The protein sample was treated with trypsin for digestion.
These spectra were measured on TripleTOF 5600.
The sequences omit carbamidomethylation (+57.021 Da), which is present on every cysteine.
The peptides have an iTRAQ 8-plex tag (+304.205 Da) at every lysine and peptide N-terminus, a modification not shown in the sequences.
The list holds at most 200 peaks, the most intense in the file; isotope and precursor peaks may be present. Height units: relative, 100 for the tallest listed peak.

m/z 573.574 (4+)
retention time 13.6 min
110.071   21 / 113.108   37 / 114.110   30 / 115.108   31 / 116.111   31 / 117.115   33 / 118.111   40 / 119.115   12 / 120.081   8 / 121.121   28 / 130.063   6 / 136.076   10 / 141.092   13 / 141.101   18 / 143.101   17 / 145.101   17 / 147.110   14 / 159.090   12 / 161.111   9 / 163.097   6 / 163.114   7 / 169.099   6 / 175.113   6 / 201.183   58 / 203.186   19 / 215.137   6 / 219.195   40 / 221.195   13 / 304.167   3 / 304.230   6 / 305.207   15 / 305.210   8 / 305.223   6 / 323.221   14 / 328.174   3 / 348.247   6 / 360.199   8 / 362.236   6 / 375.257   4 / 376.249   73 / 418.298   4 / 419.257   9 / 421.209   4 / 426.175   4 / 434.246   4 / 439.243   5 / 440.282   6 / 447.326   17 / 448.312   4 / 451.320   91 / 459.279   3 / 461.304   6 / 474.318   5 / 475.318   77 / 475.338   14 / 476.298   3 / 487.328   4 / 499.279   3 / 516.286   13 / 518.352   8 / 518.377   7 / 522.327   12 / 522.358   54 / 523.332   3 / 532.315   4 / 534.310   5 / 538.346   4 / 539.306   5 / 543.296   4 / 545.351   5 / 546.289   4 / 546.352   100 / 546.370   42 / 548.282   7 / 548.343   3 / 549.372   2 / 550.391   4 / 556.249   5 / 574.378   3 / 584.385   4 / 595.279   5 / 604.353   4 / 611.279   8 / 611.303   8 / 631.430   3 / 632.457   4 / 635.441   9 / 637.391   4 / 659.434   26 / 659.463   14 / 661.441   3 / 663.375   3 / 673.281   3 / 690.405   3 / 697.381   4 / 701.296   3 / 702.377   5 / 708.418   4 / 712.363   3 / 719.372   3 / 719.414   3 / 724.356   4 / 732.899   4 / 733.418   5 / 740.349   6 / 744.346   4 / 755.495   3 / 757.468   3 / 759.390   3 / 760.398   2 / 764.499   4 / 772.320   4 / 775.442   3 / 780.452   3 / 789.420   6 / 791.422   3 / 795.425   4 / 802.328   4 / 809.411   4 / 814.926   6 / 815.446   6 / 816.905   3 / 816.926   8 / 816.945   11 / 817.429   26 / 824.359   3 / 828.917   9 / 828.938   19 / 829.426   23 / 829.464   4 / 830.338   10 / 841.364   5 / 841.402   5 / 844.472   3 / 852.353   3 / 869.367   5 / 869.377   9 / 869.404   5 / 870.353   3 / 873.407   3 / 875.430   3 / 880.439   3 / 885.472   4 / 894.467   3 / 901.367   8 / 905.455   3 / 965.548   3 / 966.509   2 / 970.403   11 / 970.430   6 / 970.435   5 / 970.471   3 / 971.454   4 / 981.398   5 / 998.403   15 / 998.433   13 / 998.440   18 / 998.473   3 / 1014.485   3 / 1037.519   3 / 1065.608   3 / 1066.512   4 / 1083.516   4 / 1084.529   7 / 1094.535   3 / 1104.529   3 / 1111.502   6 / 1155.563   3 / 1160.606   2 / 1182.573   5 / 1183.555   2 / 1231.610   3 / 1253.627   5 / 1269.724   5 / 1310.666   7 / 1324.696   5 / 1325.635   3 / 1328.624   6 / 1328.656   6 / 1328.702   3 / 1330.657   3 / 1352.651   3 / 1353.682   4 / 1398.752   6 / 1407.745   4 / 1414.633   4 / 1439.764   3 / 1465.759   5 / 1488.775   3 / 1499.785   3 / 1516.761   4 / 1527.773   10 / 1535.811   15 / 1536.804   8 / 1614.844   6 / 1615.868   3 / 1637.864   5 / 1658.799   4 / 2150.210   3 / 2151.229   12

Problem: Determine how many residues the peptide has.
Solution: 17 residues long.

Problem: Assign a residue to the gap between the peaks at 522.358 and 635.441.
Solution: The observed gap, 113.083, agrees with the residue mass of leucine or isoleucine (L/I), 113.084.

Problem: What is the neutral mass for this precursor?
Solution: Using (m/z − 1.00728) × 4, the mass is 2290.267 Da.

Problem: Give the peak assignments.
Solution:
- 546.352: b3
- 451.320: y1
- 475.318: b2
- 376.249: b1
- 522.358: y2
- 118.111: tag reporter
- 113.108: tag reporter
- 117.115: tag reporter
- 116.111: tag reporter
- 115.108: tag reporter
- 114.110: tag reporter
- 121.121: tag reporter
- 659.434: b4
- 828.938: b14++
- 447.326: a2
- 1535.811: y12
- 119.115: tag reporter
- 635.441: y3
- 1536.804: y12 iso1
- 816.926: y13++
- 518.352: a3
- 1398.752: b12
- 1614.844: y13-H2O
- 1269.724: b11
- 439.243: internal PAGGR
- 1407.745: y10
- 885.472: b15++
- 328.174: internal GGRG
- 759.390: y12-H2O++

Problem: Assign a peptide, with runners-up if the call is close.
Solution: AVALPAGGRGDEEELAK (confident, 99%)

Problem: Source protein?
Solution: 33 kDa subunit of oxygen evolving system of photosystem II (Ahy_A07g031238, A0A445C3D7), residues 459 to 475 (shared; other genes: 3).

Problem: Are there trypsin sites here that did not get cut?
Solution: 1, located after R9.

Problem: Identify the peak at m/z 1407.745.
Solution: m/z 1407.745: y10, the last 10 residues (GRGDEEELAK), charge 1+.